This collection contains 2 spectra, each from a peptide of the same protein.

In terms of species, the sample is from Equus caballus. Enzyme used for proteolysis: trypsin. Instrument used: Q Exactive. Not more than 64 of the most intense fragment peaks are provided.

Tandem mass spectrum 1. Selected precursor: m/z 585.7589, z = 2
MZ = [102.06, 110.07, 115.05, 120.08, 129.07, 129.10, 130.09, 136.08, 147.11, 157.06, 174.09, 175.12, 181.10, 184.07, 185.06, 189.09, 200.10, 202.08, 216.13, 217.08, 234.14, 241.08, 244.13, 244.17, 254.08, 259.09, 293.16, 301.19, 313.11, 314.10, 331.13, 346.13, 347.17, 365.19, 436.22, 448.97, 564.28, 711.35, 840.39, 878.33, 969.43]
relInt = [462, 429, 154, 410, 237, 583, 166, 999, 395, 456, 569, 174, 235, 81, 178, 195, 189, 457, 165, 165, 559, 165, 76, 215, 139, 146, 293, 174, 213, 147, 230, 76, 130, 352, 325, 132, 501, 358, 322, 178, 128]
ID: NSEEFGAAMSK
Estimated confidence: 99%
Ions assigned: 129.10 [y_1-H2O] | 174.09 [a_2] | 234.14 [y_2] | 564.28 [y_6] | 102.06 [immonium E] | 202.08 [b_2] | 120.08 [immonium F] | 147.11 [y_1] | 711.35 [y_7] | 365.19 [y_3] | 436.22 [y_4] | 840.39 [y_8] | 129.07 [GA internal] | 331.13 [b_3] | 313.11 [b_3-H2O] | 189.09 [SE-CO internal] | 200.10 [GAA internal] | 185.06 [b_2-NH3] | 130.09 [y_1-NH3] | 216.13 [y_2-H2O] | 217.08 [SE internal] | 241.08 [EE-H2O internal] | 314.10 [b_3-NH3] | 259.09 [EE internal] | 347.17 [y_3-H2O] | 969.43 [y_9] | 184.07 [b_2-H2O] | 346.13 [SEE internal]

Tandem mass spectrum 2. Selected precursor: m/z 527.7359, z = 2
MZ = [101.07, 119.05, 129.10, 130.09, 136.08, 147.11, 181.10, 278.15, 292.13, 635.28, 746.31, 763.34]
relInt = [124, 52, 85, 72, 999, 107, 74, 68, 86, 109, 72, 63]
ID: GAYQNNEMK
Estimated confidence: 99%
Ions assigned: 136.08 [immonium Y] | 101.07 [a_2] | 635.28 [y_5] | 147.11 [y_1] | 292.13 [b_3] | 129.10 [y_1-H2O] | 130.09 [y_1-NH3] | 746.31 [y_6-NH3] | 278.15 [y_2] | 763.34 [y_6]

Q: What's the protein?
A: Apolipoprotein B (APOB, A0A3Q2HRX3).